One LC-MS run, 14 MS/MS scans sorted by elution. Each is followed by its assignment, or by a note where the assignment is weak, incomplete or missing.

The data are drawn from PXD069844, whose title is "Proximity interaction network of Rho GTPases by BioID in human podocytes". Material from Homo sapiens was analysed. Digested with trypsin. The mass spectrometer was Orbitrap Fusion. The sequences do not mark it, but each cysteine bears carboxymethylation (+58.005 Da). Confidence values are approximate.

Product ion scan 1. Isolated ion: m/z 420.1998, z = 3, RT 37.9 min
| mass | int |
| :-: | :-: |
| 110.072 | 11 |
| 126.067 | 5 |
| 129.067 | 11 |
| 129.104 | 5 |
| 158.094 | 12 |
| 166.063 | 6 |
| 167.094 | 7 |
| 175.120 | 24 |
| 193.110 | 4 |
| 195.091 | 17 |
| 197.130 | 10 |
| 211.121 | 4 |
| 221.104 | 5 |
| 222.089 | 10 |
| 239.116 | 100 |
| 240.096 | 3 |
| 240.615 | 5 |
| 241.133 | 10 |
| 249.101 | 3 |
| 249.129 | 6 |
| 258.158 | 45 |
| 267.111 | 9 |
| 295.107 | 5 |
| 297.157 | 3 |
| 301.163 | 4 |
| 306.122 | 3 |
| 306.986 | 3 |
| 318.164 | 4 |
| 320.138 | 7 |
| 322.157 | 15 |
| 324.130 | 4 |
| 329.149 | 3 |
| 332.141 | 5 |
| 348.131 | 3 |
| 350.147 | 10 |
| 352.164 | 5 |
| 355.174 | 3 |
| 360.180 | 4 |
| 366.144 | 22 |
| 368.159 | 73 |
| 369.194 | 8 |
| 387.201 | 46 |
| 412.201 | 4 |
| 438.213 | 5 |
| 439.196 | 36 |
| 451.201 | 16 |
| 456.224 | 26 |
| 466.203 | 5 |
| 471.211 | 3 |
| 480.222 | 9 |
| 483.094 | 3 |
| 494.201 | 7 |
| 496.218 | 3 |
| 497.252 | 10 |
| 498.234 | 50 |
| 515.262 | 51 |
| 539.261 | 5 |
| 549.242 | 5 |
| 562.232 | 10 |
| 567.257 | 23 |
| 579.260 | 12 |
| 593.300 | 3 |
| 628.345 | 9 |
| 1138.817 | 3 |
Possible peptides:
* THEAQIQEM(ox)R, 99%
Organism: Homo sapiens
Fragment ions:
y1	175.120
y2	322.157
y3	451.201
y4	579.260
b2	239.116
b3	368.159
b4	439.196
b5	567.257
y1-NH3	158.094
y2-CH4SO	258.158
y3-CH4SO	387.201
y4-CH4SO	515.262
y4-NH3	562.232
y5-CH4SO	628.345
b2-H2O	221.104
b3-H2O	350.147
b5-H2O	549.242
a2	211.121
a5	539.261
int HE-H2O	249.101
int HE	267.111
int EAQ	329.149
H immonium	110.072

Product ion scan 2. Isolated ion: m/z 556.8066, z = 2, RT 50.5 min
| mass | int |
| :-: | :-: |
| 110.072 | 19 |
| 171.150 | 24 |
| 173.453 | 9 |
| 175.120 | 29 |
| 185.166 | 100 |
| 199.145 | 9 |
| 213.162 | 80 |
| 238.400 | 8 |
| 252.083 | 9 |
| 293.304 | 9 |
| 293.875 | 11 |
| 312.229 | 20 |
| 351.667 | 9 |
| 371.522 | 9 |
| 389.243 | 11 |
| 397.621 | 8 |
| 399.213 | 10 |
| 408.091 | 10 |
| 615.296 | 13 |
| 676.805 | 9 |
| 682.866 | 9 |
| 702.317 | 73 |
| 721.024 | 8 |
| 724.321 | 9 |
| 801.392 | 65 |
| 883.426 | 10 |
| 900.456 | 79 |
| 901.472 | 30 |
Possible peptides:
* VIVVSSESHR, 99%
Organism: Homo sapiens
Fragment ions:
y1	175.120
y3	399.213
y5	615.296
y6	702.317
y6++	351.667
y7	801.392
y8	900.456
b2	213.162
b3	312.229
y8-NH3	883.426
a2	185.166
int VV-CO	171.150
int VV	199.145
H immonium	110.072

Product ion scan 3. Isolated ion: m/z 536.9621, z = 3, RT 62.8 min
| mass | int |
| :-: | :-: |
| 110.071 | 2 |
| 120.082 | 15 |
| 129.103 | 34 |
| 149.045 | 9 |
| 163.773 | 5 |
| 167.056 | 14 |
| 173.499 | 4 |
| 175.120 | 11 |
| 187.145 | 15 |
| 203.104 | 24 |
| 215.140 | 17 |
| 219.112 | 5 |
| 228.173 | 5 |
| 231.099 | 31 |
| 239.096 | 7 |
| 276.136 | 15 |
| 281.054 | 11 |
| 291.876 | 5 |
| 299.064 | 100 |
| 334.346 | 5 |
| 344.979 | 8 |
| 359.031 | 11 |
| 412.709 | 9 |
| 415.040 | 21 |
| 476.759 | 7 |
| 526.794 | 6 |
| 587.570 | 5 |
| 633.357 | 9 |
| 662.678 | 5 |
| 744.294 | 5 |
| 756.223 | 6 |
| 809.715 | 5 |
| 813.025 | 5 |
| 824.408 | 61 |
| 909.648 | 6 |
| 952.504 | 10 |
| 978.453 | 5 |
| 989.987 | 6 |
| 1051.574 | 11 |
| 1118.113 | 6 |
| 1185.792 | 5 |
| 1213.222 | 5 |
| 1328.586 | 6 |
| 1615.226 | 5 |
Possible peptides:
* TEITIVKPQESAHR, 90%
Organism: Homo sapiens
Fragment ions:
y1	175.120
y7	824.408
y7++	412.709
y8	952.504
y8++	476.759
y9	1051.574
y11++	633.357
b2	231.099
a2	203.104
H immonium	110.071

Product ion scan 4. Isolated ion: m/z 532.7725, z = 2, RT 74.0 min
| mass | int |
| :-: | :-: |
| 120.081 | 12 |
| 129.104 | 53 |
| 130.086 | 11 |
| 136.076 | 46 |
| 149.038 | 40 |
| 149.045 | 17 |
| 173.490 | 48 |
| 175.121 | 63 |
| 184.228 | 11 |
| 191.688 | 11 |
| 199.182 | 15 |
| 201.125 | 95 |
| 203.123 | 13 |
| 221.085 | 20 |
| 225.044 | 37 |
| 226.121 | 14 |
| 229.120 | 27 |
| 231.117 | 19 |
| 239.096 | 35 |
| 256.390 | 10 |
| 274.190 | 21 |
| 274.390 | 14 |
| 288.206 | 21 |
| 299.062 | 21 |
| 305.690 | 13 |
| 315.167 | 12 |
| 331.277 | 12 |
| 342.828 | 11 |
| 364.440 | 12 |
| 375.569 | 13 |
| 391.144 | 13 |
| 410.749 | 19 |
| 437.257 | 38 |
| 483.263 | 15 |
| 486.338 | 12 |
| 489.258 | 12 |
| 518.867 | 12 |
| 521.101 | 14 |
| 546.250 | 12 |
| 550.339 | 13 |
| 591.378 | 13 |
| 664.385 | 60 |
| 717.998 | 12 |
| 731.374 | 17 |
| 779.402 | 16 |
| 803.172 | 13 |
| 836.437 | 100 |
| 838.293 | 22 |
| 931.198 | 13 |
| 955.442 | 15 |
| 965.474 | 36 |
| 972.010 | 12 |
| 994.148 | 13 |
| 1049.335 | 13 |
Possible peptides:
* VEGDNIYVR, 99%
Organism: Homo sapiens
Fragment ions:
y1	175.121
y2	274.190
y3	437.257
y4	550.339
y5	664.385
y6	779.402
y7	836.437
y8	965.474
b2	229.120
a2	201.125
Y immonium	136.076

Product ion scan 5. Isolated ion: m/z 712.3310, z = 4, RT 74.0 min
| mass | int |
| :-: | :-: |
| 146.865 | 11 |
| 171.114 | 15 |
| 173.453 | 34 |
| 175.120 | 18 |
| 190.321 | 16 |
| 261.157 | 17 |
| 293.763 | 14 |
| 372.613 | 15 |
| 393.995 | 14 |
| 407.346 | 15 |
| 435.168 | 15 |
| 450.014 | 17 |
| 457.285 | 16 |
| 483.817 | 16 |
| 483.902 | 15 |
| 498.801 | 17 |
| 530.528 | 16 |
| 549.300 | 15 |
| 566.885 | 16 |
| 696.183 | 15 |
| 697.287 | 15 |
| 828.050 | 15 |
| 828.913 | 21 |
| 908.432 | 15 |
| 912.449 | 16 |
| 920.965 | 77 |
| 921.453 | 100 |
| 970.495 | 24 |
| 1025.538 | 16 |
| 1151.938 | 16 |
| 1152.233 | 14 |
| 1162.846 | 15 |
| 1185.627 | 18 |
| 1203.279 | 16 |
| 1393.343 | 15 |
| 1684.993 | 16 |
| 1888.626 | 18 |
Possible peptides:
* VASASAGSCDVPSPFNHRPGSHLDSHR, 60%
Fragment ions:
y1	175.120
y8	908.432
y14++	828.913
y16++	920.965
y17++	970.495
b2	171.114
y16-NH3++	912.449

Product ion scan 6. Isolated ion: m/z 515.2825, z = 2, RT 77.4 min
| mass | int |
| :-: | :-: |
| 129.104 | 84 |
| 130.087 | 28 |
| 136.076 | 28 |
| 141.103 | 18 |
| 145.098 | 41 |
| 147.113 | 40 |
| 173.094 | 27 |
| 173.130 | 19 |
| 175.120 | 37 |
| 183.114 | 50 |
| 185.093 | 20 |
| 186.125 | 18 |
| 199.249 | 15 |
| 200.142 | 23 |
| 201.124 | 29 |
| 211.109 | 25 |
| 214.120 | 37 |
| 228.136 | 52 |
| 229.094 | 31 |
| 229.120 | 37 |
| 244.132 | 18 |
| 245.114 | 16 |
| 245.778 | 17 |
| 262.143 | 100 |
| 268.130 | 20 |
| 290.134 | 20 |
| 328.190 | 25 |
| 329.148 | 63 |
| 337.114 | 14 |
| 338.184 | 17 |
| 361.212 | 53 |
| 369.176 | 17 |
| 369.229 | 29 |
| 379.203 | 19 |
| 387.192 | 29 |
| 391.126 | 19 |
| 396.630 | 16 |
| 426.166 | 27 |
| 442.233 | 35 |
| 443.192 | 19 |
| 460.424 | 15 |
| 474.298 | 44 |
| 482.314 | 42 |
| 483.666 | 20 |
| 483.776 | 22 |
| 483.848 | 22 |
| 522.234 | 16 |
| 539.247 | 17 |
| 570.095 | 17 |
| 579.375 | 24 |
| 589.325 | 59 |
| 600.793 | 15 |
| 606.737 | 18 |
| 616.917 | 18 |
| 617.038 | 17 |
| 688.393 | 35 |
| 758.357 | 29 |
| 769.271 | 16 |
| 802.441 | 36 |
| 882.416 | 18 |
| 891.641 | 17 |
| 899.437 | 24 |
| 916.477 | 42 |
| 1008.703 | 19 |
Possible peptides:
* INNVDLVDK, 99%
Organism: Homo sapiens
Fragment ions:
y1	147.113
y2	262.143
y3	361.212
y4	474.298
y5	589.325
y6	688.393
y7	802.441
y8	916.477
b2	228.136
y1-H2O	129.104
y1-NH3	130.087
y2-H2O	244.132
y2-NH3	245.114
b2-NH3	211.109
b5-NH3	539.247
a2	200.142
int VDL	328.190
int NVD	329.148
int NVDL	442.233
int NNVD	443.192

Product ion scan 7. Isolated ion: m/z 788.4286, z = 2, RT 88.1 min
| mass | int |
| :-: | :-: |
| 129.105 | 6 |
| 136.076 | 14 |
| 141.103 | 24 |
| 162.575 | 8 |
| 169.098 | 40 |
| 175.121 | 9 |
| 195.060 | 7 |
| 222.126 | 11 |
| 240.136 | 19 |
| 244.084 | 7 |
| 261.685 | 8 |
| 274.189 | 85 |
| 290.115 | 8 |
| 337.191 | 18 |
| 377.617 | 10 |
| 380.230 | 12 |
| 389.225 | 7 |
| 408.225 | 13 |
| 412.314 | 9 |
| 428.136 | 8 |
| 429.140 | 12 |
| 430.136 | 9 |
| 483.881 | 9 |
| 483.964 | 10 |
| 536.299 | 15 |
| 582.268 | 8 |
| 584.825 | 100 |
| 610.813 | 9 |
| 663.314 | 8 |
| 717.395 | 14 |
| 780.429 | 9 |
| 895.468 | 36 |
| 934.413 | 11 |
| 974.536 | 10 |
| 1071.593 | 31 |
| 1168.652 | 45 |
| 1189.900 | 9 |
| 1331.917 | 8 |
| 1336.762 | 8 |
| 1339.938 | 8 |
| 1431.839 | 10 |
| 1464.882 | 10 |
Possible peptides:
* APAPAPPGTVTQVDVR, 99%
Organism: Homo sapiens
Fragment ions:
y1	175.121
y2	274.189
y6	717.395
y9	974.536
y10	1071.593
y10++	536.299
y11	1168.652
y11++	584.825
b2	169.098
b3	240.136
b4	337.191
b5	408.225
b3-H2O	222.126
a2	141.103
a5	380.230

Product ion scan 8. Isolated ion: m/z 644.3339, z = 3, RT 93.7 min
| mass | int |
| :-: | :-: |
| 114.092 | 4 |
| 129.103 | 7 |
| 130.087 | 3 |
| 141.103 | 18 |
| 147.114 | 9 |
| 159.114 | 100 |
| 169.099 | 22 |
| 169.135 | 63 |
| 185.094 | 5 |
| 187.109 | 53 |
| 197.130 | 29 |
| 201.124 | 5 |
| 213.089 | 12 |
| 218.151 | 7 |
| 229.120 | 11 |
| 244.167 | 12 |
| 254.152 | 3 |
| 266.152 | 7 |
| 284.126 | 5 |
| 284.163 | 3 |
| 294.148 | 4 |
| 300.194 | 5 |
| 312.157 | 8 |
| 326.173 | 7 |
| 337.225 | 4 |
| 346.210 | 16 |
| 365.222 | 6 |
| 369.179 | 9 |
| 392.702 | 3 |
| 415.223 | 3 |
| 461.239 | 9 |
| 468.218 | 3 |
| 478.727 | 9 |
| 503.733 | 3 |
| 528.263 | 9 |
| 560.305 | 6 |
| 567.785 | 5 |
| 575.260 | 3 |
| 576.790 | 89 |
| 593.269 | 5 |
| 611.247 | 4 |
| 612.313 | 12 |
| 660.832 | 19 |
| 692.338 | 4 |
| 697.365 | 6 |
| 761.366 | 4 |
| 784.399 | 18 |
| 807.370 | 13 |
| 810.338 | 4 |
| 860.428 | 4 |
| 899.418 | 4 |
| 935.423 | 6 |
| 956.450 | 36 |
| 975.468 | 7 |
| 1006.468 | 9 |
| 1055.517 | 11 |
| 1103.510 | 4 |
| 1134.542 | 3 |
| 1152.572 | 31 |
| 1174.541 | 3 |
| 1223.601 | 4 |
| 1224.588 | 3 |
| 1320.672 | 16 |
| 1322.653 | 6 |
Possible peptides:
* SVIDPVPAPVGDSHVDGAAK, 99%
Organism: Homo sapiens
Fragment ions:
y1	147.114
y2	218.151
y4	346.210
y5	461.239
y6	560.305
y7	697.365
y8	784.399
y8++	392.702
y9	899.418
y10	956.450
y10++	478.727
y11	1055.517
y11++	528.263
y12	1152.572
y12++	576.790
y13	1223.601
y13++	612.313
y14	1320.672
y14++	660.832
b2	187.109
b3	300.194
b4	415.223
y1-H2O	129.103
y1-NH3	130.087
y2-NH3	201.124
y12-H2O++	567.785
b2-H2O	169.099
a2	159.114
int PV-CO	169.135
int DP-CO	185.094
int PV	197.130
int DP	213.089
int ID	229.120
int PVG	254.152
int PAP	266.152
int DPV	312.157
int IDP	326.173
int PVPA	365.222
int PVGD	369.179
int PVGDSH	593.269

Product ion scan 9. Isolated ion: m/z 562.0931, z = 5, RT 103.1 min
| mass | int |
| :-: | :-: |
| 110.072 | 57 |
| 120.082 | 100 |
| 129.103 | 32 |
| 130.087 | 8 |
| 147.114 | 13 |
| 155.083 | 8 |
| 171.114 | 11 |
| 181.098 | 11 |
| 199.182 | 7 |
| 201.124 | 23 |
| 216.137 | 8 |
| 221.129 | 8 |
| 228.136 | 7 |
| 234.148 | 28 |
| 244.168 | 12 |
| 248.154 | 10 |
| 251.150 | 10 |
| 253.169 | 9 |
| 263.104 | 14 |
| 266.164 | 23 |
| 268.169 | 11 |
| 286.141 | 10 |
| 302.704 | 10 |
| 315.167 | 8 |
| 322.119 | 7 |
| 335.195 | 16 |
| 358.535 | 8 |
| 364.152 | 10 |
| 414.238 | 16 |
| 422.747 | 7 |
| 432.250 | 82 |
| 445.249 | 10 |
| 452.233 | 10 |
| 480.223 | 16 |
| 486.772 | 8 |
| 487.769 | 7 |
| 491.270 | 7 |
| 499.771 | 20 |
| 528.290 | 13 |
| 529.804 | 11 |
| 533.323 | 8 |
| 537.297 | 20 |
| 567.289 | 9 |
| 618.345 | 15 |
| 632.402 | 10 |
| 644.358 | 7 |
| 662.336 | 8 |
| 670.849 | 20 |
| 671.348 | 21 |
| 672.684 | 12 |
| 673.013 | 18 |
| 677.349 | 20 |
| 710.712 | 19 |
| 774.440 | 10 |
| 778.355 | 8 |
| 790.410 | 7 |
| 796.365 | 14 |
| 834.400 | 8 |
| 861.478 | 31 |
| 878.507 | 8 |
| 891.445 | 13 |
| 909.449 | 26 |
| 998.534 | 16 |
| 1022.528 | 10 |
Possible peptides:
* HKPGIVQETTFDLGGDIHSGTALPTSK, 90%
Organism: Homo sapiens
Fragment ions:
y1	147.114
y2	234.148
y3	335.195
y4	432.250
y8	774.440
y9	861.478
y10	998.534
y10++	499.771
y14++	670.849
b2	266.164
b5	533.323
b8++	445.249
b12++	677.349
y1-H2O	129.103
y1-NH3	130.087
y2-H2O	216.137
y4-H2O	414.238
y14-NH3++	662.336
b2-H2O	248.154
b9-H2O++	486.772
b10-H2O++	537.297
int PG	155.083
int GI	171.114
int VQ	228.136
int IH	251.150
int FD	263.104
int PGI	268.169
int DLG	286.141
int TFD	364.152
H immonium	110.072
F immonium	120.082
y14++ 13C	671.348

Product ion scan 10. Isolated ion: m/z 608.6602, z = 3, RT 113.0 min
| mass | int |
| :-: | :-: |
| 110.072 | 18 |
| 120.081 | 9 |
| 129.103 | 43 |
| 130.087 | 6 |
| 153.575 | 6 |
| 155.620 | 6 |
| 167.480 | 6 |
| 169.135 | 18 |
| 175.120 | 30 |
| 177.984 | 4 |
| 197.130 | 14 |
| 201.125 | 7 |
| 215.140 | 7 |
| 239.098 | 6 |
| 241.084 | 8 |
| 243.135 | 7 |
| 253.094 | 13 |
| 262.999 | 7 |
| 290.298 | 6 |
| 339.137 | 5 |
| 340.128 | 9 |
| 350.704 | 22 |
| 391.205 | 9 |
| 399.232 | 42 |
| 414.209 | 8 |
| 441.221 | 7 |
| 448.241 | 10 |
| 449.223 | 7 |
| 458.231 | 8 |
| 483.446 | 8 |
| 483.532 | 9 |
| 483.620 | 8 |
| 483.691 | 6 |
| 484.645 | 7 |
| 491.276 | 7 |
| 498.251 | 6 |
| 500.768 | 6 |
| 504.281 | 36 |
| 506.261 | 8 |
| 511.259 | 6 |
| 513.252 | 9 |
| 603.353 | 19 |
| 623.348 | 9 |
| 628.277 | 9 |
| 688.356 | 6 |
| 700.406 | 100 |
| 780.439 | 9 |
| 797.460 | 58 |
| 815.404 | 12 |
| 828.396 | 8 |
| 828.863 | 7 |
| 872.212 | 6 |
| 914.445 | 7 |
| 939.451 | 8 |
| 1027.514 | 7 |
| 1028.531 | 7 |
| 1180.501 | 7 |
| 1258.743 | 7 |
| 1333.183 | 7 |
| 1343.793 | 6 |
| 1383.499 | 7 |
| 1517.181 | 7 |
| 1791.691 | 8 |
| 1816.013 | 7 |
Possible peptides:
* AKDFIHDSLPPVLTDR, 90%
Organism: Homo sapiens
Fragment ions:
y1	175.120
y4	504.281
y5	603.353
y6	700.406
y6++	350.704
y7	797.460
y7++	399.232
b7++	414.209
b8	914.445
b9	1027.514
y7-NH3	780.439
int PV-CO	169.135
int PV	197.130
int SL	201.125
int LT	215.140
int HD	253.094
int HDS	340.128
int DFIH	513.252
int PPVLTD	623.348
H immonium	110.072
F immonium	120.081

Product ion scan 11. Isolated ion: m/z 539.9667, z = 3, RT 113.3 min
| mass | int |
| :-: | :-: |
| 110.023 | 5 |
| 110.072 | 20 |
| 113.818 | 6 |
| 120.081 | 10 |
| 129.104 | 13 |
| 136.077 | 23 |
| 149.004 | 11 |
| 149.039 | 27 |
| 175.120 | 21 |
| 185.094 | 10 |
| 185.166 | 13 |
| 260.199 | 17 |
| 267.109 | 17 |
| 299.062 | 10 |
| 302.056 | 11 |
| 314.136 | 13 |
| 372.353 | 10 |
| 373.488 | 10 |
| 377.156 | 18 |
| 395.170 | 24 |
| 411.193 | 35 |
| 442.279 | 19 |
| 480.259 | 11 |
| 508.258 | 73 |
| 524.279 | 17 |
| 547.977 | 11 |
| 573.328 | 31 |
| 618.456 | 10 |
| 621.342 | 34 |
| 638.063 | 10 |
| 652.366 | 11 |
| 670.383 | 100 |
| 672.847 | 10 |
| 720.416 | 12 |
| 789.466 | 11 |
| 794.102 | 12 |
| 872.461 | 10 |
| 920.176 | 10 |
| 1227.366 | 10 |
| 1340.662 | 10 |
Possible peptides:
* HEQILVLDPPTDLK, 99%
Organism: Homo sapiens
Fragment ions:
y2	260.199
y5	573.328
y6	670.383
b2	267.109
b3	395.170
b4	508.258
b5	621.342
b6	720.416
y1-H2O	129.104
y6-H2O	652.366
b3-H2O	377.156
a4	480.259
int PTD	314.136
int DPPT	411.193
int PPTDL	524.279
H immonium	110.072

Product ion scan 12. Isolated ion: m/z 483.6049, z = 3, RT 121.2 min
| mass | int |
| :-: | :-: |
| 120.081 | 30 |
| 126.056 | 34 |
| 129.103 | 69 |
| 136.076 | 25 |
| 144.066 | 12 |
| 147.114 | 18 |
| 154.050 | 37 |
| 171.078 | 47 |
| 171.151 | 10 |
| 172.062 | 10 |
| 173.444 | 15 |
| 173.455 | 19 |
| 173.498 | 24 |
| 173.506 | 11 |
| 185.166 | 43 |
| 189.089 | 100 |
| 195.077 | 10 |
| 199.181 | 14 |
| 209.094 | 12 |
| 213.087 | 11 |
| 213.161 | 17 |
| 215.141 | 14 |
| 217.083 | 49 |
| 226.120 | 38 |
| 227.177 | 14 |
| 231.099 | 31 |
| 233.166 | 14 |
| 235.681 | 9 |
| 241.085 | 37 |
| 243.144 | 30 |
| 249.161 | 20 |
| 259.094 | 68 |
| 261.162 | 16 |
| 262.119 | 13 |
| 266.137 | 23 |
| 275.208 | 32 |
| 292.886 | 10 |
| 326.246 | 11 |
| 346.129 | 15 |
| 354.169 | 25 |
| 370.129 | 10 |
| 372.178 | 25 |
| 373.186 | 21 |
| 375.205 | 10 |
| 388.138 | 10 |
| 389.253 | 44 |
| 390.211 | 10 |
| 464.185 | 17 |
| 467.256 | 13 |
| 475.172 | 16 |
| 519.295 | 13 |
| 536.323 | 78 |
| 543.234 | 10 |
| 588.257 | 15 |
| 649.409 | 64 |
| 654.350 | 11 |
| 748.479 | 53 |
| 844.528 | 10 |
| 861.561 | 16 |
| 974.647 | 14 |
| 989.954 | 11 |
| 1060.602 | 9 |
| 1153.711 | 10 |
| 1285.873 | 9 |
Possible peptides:
* SEEELLVIFNKK, 99%
Organism: Homo sapiens
Fragment ions:
y1	147.114
y2	275.208
y3	389.253
y4	536.323
y5	649.409
y6	748.479
y7	861.561
y8	974.647
b2	217.083
b3	346.129
b4	475.172
b5	588.257
y1-H2O	129.103
y4-NH3	519.295
y7-NH3	844.528
a2	189.089
int LLV	326.246
int EEL-H2O	354.169
int EEE-H2O	370.129
int EEL	372.178
int IFN	375.205
int EEE	388.138
F immonium	120.081

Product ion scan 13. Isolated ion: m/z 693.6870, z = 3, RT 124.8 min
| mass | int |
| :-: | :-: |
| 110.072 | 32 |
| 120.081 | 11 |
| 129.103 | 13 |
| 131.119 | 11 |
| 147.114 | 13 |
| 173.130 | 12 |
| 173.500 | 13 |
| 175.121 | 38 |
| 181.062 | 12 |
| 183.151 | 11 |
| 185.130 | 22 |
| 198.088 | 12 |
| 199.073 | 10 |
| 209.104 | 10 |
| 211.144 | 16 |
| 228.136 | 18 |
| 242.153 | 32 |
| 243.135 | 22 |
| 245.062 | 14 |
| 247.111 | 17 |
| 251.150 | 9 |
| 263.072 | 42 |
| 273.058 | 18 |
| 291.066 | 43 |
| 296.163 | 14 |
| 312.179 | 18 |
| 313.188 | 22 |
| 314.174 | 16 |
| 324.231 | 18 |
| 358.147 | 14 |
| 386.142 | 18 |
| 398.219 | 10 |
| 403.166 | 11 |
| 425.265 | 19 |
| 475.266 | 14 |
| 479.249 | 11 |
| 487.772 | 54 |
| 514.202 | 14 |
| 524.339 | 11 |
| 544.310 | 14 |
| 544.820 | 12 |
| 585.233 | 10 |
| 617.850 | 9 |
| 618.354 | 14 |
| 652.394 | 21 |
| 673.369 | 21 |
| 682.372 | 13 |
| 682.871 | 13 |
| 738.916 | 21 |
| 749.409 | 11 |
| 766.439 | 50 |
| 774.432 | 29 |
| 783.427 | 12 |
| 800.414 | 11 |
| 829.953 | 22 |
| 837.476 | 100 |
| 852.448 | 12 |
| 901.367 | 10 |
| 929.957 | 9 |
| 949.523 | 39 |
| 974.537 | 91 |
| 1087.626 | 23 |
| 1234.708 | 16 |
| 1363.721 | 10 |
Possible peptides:
* ECLQALEFLHANQVIHR, 99%
Organism: Homo sapiens
Fragment ions:
y1	175.121
y2	312.179
y3	425.265
y4	524.339
y5	652.394
y6	766.439
y7	837.476
y8	974.537
y8++	487.772
y9	1087.626
y9++	544.310
y10++	617.850
y11	1363.721
y11++	682.372
y12++	738.916
y13++	774.432
b2	291.066
y6-NH3	749.409
y11-H2O++	673.369
y14-NH3++	829.953
b2-H2O	273.058
b3-H2O	386.142
b4-H2O	514.202
b5-H2O	585.233
a2	263.072
int AL	185.130
int HA	209.104
int QV	228.136
int LQ	242.153
int LE	243.135
int LH	251.150
int ALE-H2O	296.163
int LQA	313.188
int ALE	314.174
int FLH	398.219
int CLQ	403.166
H immonium	110.072
F immonium	120.081
y11++ 13C	682.871

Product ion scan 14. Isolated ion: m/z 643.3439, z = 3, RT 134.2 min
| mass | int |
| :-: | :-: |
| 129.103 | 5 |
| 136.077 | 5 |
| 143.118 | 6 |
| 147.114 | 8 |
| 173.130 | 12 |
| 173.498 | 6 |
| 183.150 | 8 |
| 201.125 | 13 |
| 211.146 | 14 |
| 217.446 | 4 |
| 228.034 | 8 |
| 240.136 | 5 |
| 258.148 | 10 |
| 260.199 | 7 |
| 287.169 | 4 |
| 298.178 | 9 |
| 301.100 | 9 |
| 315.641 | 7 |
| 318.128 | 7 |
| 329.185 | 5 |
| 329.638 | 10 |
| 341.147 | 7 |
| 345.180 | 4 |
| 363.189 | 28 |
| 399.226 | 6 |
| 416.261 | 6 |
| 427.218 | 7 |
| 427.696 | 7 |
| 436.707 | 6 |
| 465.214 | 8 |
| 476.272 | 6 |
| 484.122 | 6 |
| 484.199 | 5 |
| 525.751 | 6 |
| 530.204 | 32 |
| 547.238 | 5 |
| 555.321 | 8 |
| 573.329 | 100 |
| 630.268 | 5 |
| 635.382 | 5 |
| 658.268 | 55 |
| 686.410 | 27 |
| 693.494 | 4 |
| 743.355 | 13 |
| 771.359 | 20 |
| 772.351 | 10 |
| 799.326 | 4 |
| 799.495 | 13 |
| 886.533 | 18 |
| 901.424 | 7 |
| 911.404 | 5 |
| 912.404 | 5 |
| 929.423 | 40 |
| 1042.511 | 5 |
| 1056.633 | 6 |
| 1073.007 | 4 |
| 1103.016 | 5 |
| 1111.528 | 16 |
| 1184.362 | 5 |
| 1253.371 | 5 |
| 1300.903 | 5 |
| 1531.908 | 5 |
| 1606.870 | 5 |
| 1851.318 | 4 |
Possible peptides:
* CRPDQLTGLSLLPLSEK, 99%
Organism: Homo sapiens
Fragment ions:
y1	147.114
y3	363.189
y4	476.272
y5	573.329
y5++	287.169
y6	686.410
y7	799.495
y8	886.533
y10	1056.633
b2	318.128
b4	530.204
b5	658.268
b5++	329.638
b6	771.359
b7++	436.707
b8	929.423
b8++	465.214
b9	1042.511
y1-H2O	129.103
y2-H2O	258.148
y3-H2O	345.180
y5-H2O	555.321
b2-NH3	301.100
b7-H2O++	427.696
b8-H2O	911.404
b8-NH3	912.404
b10-H2O	1111.528
a5	630.268
a6	743.355
a8	901.424
int LS-CO	173.130
int LP-CO	183.150
int LS	201.125
int LP	211.146
int PLS	298.178
int PDQ	341.147